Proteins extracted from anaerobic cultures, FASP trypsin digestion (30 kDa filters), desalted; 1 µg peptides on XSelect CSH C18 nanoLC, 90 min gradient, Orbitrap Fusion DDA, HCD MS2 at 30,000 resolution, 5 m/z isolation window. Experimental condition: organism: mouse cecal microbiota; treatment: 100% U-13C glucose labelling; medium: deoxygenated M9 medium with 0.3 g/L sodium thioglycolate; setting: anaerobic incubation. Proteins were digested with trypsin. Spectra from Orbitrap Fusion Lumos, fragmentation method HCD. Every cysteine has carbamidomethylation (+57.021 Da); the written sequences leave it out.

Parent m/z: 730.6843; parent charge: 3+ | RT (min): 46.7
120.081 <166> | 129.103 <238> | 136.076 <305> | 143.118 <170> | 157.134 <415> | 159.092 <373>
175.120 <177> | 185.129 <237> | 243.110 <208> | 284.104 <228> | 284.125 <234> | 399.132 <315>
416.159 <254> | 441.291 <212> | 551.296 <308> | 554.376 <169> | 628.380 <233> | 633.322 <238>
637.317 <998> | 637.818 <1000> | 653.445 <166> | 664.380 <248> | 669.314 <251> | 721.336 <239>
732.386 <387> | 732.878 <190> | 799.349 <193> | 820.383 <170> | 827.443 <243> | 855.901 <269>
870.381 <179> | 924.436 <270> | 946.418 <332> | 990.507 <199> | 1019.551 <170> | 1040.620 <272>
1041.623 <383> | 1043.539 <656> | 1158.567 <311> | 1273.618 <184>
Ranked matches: {"ALASHALSIFGDHSDVYACR": "90%"}
Calculated mass: 2189.0324 Da
Precursor error: -0.6 ppm
Matched intensity: 25%
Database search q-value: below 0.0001
Precursor neutral mass: 2189.031 Da
Fragment ions: 120.081 Imm-F | 136.076 Imm-Y | 157.134 a2 | 175.120 y1 | 185.129 b2 | 551.296 b6 | 664.380 b7 | 669.314 y18^3 | 820.383 y14^2 | 855.901 y15^2 | 870.381 y7 | 924.436 y16^2